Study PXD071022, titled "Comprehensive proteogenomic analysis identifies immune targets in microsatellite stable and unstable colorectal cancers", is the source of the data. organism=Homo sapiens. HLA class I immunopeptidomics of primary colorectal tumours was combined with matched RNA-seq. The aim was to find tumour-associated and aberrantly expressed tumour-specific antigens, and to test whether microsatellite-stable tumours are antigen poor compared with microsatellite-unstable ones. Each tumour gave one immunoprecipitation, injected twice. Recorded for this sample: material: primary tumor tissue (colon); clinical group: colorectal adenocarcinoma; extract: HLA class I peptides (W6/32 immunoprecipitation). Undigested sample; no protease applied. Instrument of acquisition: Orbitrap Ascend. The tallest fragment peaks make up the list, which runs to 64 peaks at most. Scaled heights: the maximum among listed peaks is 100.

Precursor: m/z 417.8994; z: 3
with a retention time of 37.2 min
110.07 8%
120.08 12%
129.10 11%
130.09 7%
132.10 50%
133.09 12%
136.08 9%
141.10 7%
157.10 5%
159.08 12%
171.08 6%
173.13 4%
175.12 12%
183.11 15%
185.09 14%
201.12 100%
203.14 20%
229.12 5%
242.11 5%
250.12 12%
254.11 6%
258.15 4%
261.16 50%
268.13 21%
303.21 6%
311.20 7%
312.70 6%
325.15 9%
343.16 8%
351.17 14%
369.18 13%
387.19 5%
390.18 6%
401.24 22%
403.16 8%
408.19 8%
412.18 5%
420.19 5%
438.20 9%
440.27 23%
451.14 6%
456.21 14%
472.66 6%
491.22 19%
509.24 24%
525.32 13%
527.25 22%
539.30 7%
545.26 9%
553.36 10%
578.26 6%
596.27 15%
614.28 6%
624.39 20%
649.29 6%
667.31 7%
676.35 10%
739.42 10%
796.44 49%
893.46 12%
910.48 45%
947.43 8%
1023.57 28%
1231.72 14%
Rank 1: DIINGDAIHKR
Assignment confidence: near certain
Competing matches: -
Mods: none
Molecular formula: C53H90N18O17
Calculated monoisotopic mass: 1250.6731 Da
Error: +2.6 ppm
Share of listed intensity explained: 36%
Bonds covered: 9 of 10
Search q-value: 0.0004
Taxon: Homo sapiens
Residues the ladder does not order: D1-I2
Assigned peaks:
110.07 8% Imm-H
120.08 12% ?
129.10 11% ?
130.09 7% ?
132.10 50% ?
133.09 12% ?
136.08 9% ?
141.10 7% ?
157.10 5% ?
159.08 12% ?
171.08 6% ?
173.13 4% ?
175.12 12% y(1)
183.11 15% ?
185.09 14% ?
201.12 100% a(2)
203.14 20% ?
229.12 5% b(2)
242.11 5% ?
250.12 12% ?
254.11 6% ?
258.15 4% ?
261.16 50% ?
268.13 21% ?
303.21 6% y(2)
311.20 7% ?
312.70 6% y(5) 2+
325.15 9% ?
343.16 8% ?
351.17 14% ?
369.18 13% ?
387.19 5% ?
390.18 6% ?
401.24 22% ?
403.16 8% ?
408.19 8% ?
412.18 5% ?
420.19 5% ?
438.20 9% ?
440.27 23% y(3)
451.14 6% ?
456.21 14% ?
472.66 6% ?
491.22 19% ?
509.24 24% ?
525.32 13% ?
527.25 22% ?
539.30 7% ?
545.26 9% ?
553.36 10% y(4)
578.26 6% ?
596.27 15% ?
614.28 6% ?
624.39 20% y(5)
649.29 6% ?
667.31 7% ?
676.35 10% ?
739.42 10% y(6)
796.44 49% y(7)
893.46 12% y(8)-NH3
910.48 45% y(8)
947.43 8% ?
1023.57 28% y(9)
1231.72 14% ?